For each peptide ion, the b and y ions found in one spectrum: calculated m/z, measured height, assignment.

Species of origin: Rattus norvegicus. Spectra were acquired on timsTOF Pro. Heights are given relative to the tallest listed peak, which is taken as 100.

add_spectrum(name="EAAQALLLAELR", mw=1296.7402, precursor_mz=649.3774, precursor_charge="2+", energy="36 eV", Mz=[272.124,288.203,400.183,417.246,471.220,488.283,584.304,601.367,714.451,827.535,881.509,898.572,1097.668], I=[56,51,66,80,48,43,43,99,100,99,44,40,38], label=["b3","y2","b4","y3","b5","y4","b6","y5","y6","y7","b9","y8","y10"])

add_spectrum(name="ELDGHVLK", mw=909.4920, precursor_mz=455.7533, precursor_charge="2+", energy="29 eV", Mz=[260.197,358.161,359.265,496.324,552.241,553.346,651.310,668.373,781.457], I=[47,29,48,39,29,28,51,100,42], label=["y2","b3","y3","y4","b5","y5","b6","y6","y7"])

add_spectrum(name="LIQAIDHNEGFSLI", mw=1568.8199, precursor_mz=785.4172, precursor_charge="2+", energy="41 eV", Mz=[245.186,426.271,539.355,1031.479,1034.526,1091.548,1144.563,1215.600,1238.616,1325.648], I=[100,64,52,66,62,59,29,40,36,30], label=["y2","b4","b5","y9","b9","b10","y10","y11","b11","b12"])

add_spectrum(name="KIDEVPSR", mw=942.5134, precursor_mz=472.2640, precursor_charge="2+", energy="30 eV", Mz=[357.213,359.204,458.272,486.256,585.324,587.315,682.377,702.342,769.409,815.426], I=[6,23,24,33,15,6,13,100,20,48], label=["b3","y3","y4","b4","b5","y5","b6","y6","b7","y7"])

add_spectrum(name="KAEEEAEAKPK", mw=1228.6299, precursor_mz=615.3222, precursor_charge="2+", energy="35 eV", Mz=[244.166,443.298,458.225,587.267,658.304,787.347,858.384,986.479,1030.505,1101.542], I=[45,45,42,63,44,100,42,13,21,37], label=["y2","y4","b4","b5","b6","b7","b8","b9","y9","y10"])

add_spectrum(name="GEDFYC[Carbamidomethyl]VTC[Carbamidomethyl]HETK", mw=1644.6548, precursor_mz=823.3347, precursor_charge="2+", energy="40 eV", Mz=[302.098,377.203,449.167,514.262,612.230,674.293,772.261,775.340,871.329,874.409,972.377,1034.439,1132.407,1197.503,1269.466], I=[69,68,58,41,39,56,63,78,53,100,51,31,38,34,26], label=["b3","y3","b4","y4","b5","y5","b6","y6","b7","y7","b8","y8","b9","y9","b10"])

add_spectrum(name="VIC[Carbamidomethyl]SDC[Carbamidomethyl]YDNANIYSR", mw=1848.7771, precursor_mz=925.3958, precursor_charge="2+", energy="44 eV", Mz=[538.298,652.341,723.378,837.421,1477.601], I=[31,100,33,73,30], label=["y4","y5","y6","y7","y12"])